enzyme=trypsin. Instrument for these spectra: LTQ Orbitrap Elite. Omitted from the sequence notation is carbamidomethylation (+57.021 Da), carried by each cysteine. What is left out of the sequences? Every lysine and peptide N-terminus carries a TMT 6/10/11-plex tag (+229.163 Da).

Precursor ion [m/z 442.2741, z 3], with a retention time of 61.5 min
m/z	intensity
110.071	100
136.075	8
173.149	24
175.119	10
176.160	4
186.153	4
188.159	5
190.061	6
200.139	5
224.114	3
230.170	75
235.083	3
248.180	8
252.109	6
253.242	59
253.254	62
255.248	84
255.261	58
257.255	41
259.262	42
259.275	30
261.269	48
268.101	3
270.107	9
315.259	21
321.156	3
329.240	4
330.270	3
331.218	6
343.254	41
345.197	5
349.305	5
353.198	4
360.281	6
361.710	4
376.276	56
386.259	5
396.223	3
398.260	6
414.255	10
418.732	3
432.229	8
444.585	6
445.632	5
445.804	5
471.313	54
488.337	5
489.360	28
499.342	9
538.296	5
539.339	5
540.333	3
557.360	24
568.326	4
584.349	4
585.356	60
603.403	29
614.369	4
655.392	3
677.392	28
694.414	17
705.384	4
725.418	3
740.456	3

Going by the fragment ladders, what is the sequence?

Precursor neutral mass is 1323.800 Da (m/z 442.2741, charge state 3+).

The y series goes from the C-terminus, and its starting value is water plus a proton (19.018):
y1 376.276: +357.258 = K(+229.16)
y2 489.360: +113.084 = L/I
y3 603.403: +114.043 = N
y4 740.456: +137.053 = H
Difference between MH+ and the last y ion: 584.35 = a gap, not read here

b series, reading in from the N-terminus, initial value a proton (1.007):
b1 343.254: +342.247 = L/I with the terminal +229.16
b2 471.313: +128.059 = Q
b3 585.356: +114.043 = N

Matched to LQNHNIK, 1323.803 Da calc. The masses do not tell L from I, so that choice is not read from the ladders.

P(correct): 0.99
Ion assignments: 110.071 immonium H, 230.170 whole tag, 585.356 b3, 376.276 y1, 471.313 b2, 343.254 b1, 603.403 y3, 489.360 y2, 557.360 a3, 315.259 a1, 568.326 b3-NH3, 361.710 b4^2, 705.384 b4-NH3, 353.198 b4-NH3^2, 418.732 b5^2, 740.456 y4